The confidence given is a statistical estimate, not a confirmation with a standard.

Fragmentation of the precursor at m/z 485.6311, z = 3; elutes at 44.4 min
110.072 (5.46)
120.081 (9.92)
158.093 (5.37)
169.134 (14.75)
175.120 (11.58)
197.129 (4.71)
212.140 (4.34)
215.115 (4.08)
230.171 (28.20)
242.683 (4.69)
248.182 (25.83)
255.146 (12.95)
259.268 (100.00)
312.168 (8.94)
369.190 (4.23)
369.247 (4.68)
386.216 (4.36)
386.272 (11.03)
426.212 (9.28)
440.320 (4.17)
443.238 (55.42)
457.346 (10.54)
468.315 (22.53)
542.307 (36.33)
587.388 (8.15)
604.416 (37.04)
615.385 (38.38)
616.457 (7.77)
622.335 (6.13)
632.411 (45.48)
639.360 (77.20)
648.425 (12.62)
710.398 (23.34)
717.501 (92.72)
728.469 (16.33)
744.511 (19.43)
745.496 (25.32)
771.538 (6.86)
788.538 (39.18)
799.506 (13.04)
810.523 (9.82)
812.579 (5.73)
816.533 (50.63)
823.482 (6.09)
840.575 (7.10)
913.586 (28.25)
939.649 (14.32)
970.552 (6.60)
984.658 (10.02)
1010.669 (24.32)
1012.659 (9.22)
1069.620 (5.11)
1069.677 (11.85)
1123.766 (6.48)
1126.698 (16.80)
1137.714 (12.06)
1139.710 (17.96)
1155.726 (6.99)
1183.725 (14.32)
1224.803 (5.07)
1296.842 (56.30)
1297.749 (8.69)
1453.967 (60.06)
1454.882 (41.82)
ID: [+229.1629]-RVFIAPVGGGPR
Certainty: 0.99
Modifications: a TMT 6/10/11-plex tag on the N-terminus
Monoisotopic mass: 1453.8721 Da
Mass error: -0.4 ppm
Share of listed intensity explained: 67%
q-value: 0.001
Protein's organism: Bacillus subtilis
Observed mass: 1453.871 Da
Stretches of unproven order: none
Labelled peaks:
ion	m/z
y1	175.120
y4	386.216
y5	443.238
y6	542.307
y7	639.360
y8	710.398
y9	823.482
y10	970.552
y11	1069.620
b1	386.272
b3	632.411
b4	745.496
b5	816.533
b6	913.586
b7	1012.659
b8	1069.677
b9	1126.698
b10	1183.725
y1-17	158.093
y2-17	255.146
y3-17	312.168
y4-17	369.190
y5-17	426.212
y7-17	622.335
b2-17	468.315
b3-17	615.385
b4-17	728.469
b5-17	799.506
a2	457.346
a3	604.416
a4	717.501
a5	788.538
a7	984.658
a10	1155.726
prec	1454.882
internal-PV-28	169.134
internal-PV	197.129
F immonium	120.081
cleaved tag	230.171

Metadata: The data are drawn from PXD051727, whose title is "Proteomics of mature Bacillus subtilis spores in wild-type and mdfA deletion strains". The sample comes from Bacillus subtilis PY79. Digest: trypsin. Source instrument: Orbitrap Fusion.